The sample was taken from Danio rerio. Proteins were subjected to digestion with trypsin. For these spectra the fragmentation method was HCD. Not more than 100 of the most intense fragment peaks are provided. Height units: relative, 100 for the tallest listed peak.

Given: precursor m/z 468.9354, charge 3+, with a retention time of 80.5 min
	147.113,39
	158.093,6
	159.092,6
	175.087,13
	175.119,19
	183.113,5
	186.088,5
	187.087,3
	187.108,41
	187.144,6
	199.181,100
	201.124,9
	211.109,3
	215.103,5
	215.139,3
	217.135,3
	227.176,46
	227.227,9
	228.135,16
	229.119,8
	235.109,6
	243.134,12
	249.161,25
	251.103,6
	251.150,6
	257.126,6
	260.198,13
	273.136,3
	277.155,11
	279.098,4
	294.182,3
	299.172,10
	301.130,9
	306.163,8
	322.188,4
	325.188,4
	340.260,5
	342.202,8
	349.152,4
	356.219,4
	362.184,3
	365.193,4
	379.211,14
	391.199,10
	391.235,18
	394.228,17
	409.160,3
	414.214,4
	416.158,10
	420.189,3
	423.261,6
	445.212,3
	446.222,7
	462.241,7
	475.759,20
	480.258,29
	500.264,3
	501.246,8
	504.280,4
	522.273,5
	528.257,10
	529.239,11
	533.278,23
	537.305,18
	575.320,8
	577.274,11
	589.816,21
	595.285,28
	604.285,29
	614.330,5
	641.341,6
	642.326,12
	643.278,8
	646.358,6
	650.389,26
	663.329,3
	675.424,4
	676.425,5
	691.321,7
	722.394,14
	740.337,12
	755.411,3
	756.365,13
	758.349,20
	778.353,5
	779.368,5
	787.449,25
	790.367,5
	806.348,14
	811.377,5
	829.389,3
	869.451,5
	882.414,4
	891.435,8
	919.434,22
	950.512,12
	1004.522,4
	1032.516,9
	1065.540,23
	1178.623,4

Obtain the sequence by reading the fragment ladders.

Precursor (3+) at m/z 468.9354: neutral mass 1403.784 Da.

Starting from water plus a proton (19.018), the y series reads from the C-terminus:
y1 147.113: +128.095 = K
y2 260.198: +113.085 = L/I
y3 423.261: +163.063 = Y
y4 537.305: +114.044 = N
y5 650.389: +113.084 = L/I
y6 787.449: +137.060 = H
y7 950.512: +163.063 = Y
y8 1065.540: +115.028 = D
y9 1178.623: +113.083 = L/I
Going from the last y ion to the whole peptide (MH+): 226.17 = a gap consistent with L/I + L/I

Beginning at a proton (1.007), read the b ions from the N-terminus:
b2 227.176: +226.169 = a gap consistent with L/I + L/I
b3 340.260: +113.084 = L/I
b? 755.411: +415.151 = an open gap

What the steps support is [226.169]LDYHLNYLK; they leave the rest open. L is written for L/I.

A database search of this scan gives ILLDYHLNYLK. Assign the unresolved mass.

IL accounts for the 226.169 gap (calc. 226.168).
The peptide's calculated mass is 1403.781 Da.

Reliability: secure, 99%
Explained peaks: a2 = 199.181, b2 = 227.176, y1 = 147.113, y5 = 650.389, y6 = 787.449, y8 = 1065.540, y8++ = 533.278, y9++ = 589.816, y7++ = 475.759, y4 = 537.305, y6++ = 394.228, y2 = 260.198, y7 = 950.512, internal LDYH = 529.239, internal YHLN = 528.257, internal LNY = 391.199, internal DYH = 416.158, internal LLD = 342.202, y3 = 423.261, y10++ = 646.358, b3 = 340.260, internal YHL = 414.214, y9 = 1178.623, internal HLN = 365.193, b6 = 755.411
Apparently also in the isolation window: YILNAAYDTGFR (3+, m/z 468.57): y1 = 175.119, b2 = 277.155, y2 = 322.188, y3 = 379.211, y4 = 480.258, b4 = 504.280, b5 = 575.320, y5 = 595.285, y6 = 758.349, y7 = 829.389